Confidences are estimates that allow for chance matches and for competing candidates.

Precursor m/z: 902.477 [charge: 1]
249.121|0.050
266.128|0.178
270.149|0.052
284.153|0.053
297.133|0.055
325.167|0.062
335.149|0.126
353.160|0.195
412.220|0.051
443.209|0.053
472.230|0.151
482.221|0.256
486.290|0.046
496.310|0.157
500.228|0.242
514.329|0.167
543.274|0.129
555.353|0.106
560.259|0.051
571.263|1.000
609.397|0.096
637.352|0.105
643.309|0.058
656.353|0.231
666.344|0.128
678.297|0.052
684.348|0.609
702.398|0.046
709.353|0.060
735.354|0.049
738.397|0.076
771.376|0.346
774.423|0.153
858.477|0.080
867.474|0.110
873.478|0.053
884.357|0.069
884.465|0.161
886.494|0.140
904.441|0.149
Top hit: GAHSFALSL
Certainty: 0.99
Mods: none | Elemental formula: C41H63N11O12 | Theoretical neutral mass: 901.4658 Da | Measured neutral mass: 901.470 Da | Residues the ladder does not order: G1-A2
Fragment matches: 637.352 y6; 774.423 y7; 266.128 b3; 353.160 b4; 500.228 b5; 571.263 b6; 684.348 b7; 771.376 b8; 335.149 b4-H2O; 482.221 b5-H2O; 666.344 b7-H2O; 325.167 a4; 472.230 a5; 543.274 a6; 656.353 a7; 884.465 parent-H2O; 443.209 internal AHSF

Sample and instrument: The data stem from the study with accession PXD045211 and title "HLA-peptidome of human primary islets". Sample from Homo sapiens. The sample: material: pancreatic islets; clinical group: non-diabetic donor; treatment: none (untreated); extract: HLA class I-bound peptides (W6/32 immunoprecipitation). The peptides went into the measurement without being digested by a protease. Recorded on timsTOF SCP.